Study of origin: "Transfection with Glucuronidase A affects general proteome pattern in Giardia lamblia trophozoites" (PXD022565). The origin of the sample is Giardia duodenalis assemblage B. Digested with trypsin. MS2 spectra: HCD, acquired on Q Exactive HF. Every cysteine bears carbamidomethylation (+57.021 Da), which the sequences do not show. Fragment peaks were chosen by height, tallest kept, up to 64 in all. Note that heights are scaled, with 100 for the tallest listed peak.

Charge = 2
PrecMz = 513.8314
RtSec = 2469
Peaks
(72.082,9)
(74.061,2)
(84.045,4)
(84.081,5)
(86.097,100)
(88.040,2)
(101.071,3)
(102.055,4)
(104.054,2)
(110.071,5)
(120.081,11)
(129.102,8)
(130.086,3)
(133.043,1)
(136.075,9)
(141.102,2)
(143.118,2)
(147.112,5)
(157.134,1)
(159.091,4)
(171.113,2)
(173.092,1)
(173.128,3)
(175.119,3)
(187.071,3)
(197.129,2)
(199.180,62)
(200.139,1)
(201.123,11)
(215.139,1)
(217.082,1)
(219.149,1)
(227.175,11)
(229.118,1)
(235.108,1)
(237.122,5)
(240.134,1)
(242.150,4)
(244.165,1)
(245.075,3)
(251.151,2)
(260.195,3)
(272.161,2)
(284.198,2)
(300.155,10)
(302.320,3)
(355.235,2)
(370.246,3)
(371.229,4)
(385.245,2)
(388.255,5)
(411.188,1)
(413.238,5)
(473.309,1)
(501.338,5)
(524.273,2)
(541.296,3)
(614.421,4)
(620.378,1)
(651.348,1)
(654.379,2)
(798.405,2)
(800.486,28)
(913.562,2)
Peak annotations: [(86.097, "immonium L/I"), (199.180, "a2"), (800.486, "y7"), (227.175, "b2"), (300.155, "int IGE"), (129.102, "y1-H2O"), (413.238, "b4"), (84.081, "immonium K-NH3"), (147.112, "y1"), (501.338, "y4"), (388.255, "y3"), (84.045, "immonium E-H2O"), (614.421, "y5"), (371.229, "y3-NH3"), (242.150, "int IQ"), (102.055, "immonium E"), (101.071, "immonium Q"), (370.246, "y3-H2O"), (130.086, "y1-NH3"), (187.071, "int GE"), (260.195, "y2"), (913.562, "y8"), (355.235, "int IIQ"), (171.113, "int IG"), (284.198, "b3"), (143.118, "int IG-CO"), (385.245, "a4")]
Proposed sequence: LIGEIIQLK
Reliability: high
Mods: none
Molecular formula: C48H87N11O13
Monoisotopic mass: 1025.6485 Da
Matched intensity: 73%
Bond coverage: 8 of 8
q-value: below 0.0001
Protein's organism: Giardia duodenalis
Neutral mass: 1025.648 Da